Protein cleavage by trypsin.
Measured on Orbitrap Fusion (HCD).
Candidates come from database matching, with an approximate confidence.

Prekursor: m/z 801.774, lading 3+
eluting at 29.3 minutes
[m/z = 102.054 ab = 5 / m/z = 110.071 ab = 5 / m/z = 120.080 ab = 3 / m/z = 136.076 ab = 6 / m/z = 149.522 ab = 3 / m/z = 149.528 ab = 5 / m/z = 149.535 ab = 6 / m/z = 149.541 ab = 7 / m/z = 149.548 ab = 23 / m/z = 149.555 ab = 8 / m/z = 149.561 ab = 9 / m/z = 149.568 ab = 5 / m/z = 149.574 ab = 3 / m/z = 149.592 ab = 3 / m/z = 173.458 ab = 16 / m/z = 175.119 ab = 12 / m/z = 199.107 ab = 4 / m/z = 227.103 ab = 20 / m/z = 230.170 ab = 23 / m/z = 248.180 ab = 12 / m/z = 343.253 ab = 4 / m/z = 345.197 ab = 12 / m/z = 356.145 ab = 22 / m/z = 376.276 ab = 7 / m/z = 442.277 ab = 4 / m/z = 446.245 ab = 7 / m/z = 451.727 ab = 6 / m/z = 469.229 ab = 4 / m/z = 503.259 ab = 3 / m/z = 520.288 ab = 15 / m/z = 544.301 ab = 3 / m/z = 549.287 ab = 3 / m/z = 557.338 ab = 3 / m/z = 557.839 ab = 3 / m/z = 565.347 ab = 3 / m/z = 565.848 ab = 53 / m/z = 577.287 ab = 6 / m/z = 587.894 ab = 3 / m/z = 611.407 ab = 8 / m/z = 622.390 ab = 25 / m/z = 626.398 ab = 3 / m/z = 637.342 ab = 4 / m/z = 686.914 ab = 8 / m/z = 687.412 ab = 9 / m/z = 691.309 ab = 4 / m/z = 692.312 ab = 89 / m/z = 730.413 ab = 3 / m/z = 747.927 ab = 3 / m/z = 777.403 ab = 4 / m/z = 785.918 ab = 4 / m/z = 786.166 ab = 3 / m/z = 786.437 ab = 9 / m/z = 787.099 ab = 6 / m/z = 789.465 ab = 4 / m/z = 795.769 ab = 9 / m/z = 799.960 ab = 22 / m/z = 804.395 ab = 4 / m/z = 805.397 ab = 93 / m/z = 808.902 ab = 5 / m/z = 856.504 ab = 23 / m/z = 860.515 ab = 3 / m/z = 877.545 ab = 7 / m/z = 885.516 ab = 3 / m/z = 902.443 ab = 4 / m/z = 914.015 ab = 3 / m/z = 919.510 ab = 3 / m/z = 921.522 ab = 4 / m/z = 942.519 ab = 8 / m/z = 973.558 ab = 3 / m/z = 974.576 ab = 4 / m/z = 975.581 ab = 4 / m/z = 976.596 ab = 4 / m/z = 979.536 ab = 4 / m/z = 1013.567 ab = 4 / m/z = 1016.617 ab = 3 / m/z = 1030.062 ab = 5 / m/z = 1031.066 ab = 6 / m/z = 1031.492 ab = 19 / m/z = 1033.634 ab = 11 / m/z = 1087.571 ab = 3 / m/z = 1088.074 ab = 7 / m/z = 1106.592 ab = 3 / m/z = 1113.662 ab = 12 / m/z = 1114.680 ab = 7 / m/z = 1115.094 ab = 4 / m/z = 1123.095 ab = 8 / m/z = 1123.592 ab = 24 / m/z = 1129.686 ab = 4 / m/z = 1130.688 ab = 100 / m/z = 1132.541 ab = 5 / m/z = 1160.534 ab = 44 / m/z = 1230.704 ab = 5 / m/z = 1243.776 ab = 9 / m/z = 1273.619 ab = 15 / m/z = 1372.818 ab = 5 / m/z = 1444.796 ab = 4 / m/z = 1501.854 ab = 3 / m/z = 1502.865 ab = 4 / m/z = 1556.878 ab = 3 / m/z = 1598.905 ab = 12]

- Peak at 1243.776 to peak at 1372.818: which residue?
  The residue matching the gap of 129.042 is glutamate (E), residue mass 129.043.

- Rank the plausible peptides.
  [+229.1629]-DTMDLPEELPGVK[+229.1629]PFTR - 99%

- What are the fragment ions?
  175.119 y(1)+, 520.288 y(4)+, 877.545 y(5)+, 1033.634 y(7)+, 1130.688 y(8)+, 565.848 y(8)++, 1243.776 y(9)+, 622.390 y(9)++, 1372.818 y(10)+, 686.914 y(10)++, 1501.854 y(11)+, 1598.905 y(12)+, 799.960 y(12)++, 856.504 y(13)++, 914.015 y(14)++, 979.536 y(15)++, 1030.062 y(16)++, 345.197 b(1)+, 446.245 b(2)+, 577.287 b(3)+, 692.312 b(4)+, 805.397 b(5)+, 902.443 b(6)+, 1031.492 b(7)+, 1160.534 b(8)+, 1273.619 b(9)+, 942.519 b(13)++, 1115.094 b(16)++, 503.259 y(4)-NH3+, 860.515 y(5)-NH3+, 1016.617 y(7)-NH3+, 1113.662 y(8)-NH3+, 557.338 y(8)-NH3++, 1106.592 b(16)-NH3++, 549.287 a(3)+, 777.403 a(5)+, 1132.541 a(8)+, 795.769 parent-H2O+++, 199.107 int. PE-CO, 227.103 int. PE, 356.145 int. PEE, 469.229 int. LPEE, 611.407 int. PGVK[+229.1629], 102.054 E immonium, 120.080 F immonium, 230.170 whole tag, 557.839 y(8)-NH3++ M+1, 687.412 y(10)++ M+1, 1502.865 y(11)+ M+1

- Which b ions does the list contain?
  b1, b2, b3, b4, b5, b6, b7, b8, b9, b13 and b16.

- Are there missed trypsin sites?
  No site was missed.

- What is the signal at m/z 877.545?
  The annotation at m/z 877.545 is y(5)+, which stands for the last 5 residues (KPFTR), charge 1+.

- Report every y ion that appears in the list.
  y1, y4, y5, y7, y8, y9, y10, y11, y12, y13, y14, y15 and y16.